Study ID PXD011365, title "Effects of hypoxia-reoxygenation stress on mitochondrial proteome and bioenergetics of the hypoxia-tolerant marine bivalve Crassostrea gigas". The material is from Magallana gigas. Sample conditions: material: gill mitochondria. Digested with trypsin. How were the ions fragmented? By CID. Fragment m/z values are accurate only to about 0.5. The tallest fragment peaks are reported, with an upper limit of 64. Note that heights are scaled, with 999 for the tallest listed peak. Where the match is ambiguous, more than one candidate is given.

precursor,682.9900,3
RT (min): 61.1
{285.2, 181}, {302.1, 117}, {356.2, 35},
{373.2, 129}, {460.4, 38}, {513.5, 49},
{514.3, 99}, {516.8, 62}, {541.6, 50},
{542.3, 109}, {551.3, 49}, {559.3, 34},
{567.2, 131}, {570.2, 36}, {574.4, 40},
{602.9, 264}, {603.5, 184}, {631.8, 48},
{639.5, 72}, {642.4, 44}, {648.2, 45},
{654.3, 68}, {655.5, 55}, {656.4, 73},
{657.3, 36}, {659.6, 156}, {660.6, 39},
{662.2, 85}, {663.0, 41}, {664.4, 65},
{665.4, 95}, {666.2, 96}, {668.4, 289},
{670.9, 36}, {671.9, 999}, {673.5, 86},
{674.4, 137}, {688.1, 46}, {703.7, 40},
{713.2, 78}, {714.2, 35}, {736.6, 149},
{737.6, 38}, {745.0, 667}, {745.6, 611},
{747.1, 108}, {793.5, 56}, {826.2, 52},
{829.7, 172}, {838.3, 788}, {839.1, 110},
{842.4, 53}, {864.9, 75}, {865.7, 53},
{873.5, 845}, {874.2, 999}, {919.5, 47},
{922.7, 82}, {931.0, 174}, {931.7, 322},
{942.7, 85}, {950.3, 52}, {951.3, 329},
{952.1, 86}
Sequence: WDAWNGLGDISQDDAKQK
Probability: 99%
Modifications: none | Elemental formula: C89H131N25O31 | Calculated monoisotopic mass: 2045.9443 Da | Precursor mass error: +1.9 ppm | Share of listed intensity explained: 37% | Bond coverage: 11 of 17 | Order not fixed by the main ion series: S11-Q17
Explained peaks:
302.1	b2
373.2	b3
516.8	y9(2+)
559.3	b4
574.4	y10(2+)
602.9	y11(2+)
659.6	y12(2+)
673.5	b5
688.1	y13(2+)
745.0	y14(2+)
838.3	y15(2+)
873.5	y16(2+)
919.5	y8
931.0	y17(2+)
951.3	b17(2+)